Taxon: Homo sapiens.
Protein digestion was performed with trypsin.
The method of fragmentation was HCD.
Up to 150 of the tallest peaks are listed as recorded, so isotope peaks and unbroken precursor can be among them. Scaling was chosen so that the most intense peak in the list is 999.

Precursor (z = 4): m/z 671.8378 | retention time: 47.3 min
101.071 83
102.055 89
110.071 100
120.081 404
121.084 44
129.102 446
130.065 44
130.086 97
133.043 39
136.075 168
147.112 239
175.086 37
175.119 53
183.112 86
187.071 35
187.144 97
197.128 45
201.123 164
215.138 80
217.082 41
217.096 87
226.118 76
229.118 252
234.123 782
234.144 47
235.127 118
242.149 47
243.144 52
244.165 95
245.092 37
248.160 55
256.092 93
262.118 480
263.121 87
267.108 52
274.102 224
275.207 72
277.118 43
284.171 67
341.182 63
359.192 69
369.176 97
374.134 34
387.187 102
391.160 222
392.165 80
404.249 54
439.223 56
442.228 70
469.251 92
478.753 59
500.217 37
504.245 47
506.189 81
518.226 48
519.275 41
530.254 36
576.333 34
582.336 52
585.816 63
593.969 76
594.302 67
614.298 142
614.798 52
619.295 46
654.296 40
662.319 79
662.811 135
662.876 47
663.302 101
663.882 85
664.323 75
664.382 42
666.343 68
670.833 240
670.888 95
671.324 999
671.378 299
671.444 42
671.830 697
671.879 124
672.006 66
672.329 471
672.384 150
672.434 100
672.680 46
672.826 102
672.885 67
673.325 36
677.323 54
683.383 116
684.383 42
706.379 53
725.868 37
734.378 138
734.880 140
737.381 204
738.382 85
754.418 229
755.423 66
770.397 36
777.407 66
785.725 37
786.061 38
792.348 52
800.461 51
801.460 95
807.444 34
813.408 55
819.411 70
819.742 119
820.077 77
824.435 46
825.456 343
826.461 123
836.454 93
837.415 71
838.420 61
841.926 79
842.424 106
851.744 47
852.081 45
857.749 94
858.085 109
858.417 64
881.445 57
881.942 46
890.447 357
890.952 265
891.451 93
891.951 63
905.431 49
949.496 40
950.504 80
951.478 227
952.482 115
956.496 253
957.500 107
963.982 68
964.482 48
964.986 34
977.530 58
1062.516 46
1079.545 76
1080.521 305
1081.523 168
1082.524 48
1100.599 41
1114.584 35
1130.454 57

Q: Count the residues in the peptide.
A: Length: 25 residues.

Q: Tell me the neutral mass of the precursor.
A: Computed: 2683.322 Da. Method: (m/z − 1.00728) × 4.

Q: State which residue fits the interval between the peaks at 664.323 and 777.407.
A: It works out to 113.084, which fits leucine or isoleucine (L/I) (residue mass 113.084).

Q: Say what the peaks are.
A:
y1 +K 147.112
y2 +S 234.144
y6 664.323
y7 +L 777.407
y9 +SI 977.530
y10 +H 1114.584
y13(2+) +PQQ 734.378
y15(2+) +SA 813.408
y16(2+) +G 841.926
y17(2+) +P 890.447
y17(3+) 593.969
y18(2+) +F 963.982
y22(3+) 785.725
y23(3+) +T 819.411
y24(3+) +D 857.749
b2 +ID 229.118
b4 +TG 387.187
b8 905.431
b10(2+) +PG 530.254
y1-H2O 129.102
y1-NH3 130.086
y13-NH3(2+) 725.868
y17-H2O(2+) 881.445
b4-H2O 369.176
a2 201.123
a4 359.192
DTG-H2O internal 256.092
DTG internal 274.102
imm(Q) 101.071
imm(E) 102.055
imm(H) 110.071
imm(F) 120.081
imm(F)+i 121.084
y17(3+)+i 594.302
y13(2+)+i 734.880
y22(3+)+i 786.061
y23(3+)+i 819.742
y23(3+)+2i 820.077
y16(2+)+i 842.424
y24(3+)+i 858.085
y24(3+)+2i 858.417
y17-H2O(2+)+i 881.942
y17(2+)+i 890.952
y17(2+)+2i 891.451
y17(2+)+3i 891.951
y18(2+)+i 964.482
y18(2+)+2i 964.986

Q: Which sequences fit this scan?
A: IDTGENKFPGSAPQQHSILSNQTSK
Probability correct: 0.99

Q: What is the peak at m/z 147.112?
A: m/z 147.112 is y1: the last residue (K), charge 1+.

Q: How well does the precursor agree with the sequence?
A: m/z (calc) = 671.8373; error = +0.7 ppm.

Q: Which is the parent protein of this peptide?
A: N-acetyltransferase ESCO1 (ESCO1, Q5FWF5), residues 540 to 564.

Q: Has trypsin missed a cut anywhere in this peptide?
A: The sequence shows 1: after K7.